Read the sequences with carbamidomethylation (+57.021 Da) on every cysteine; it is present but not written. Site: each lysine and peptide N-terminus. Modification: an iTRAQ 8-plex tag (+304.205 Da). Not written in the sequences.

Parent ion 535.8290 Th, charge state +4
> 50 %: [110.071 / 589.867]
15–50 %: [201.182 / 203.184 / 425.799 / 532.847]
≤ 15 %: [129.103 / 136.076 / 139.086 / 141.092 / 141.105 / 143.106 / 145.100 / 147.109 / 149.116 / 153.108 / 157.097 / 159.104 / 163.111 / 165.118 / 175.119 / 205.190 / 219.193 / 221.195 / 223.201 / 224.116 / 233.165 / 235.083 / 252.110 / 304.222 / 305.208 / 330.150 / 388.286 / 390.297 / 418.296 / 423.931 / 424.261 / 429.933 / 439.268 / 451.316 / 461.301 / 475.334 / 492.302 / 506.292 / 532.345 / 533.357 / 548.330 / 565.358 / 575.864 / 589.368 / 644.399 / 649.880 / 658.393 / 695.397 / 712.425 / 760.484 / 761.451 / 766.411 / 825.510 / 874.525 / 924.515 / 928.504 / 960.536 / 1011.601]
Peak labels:
451.316  y1 +K
565.358  y2 +N
712.425  y3 +F
825.510  y4 +L
418.296  b1 +I
425.799  b2^2 +K
475.334  b3^2 +V
532.847  b4^2 +D
589.867  b5^2 +N
658.393  b6^2 +H
439.268  b6^3
548.330  y2-NH3
695.397  y3-NH3
649.880  b6-NH3^2
390.297  a1
252.110  internal NH
110.071  H immonium
305.208  intact tag
Sequence: IKVDNHLFNK (99%)
Calculated monoisotopic mass: 2139.2932 Da | Precursor error: -3.0 ppm | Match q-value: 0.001 | Precursor neutral mass: 2139.287 Da

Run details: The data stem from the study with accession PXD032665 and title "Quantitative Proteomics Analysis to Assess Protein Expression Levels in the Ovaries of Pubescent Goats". This one is from Capra hircus. The proteins underwent trypsin digestion. The instrument was Q Exactive HF.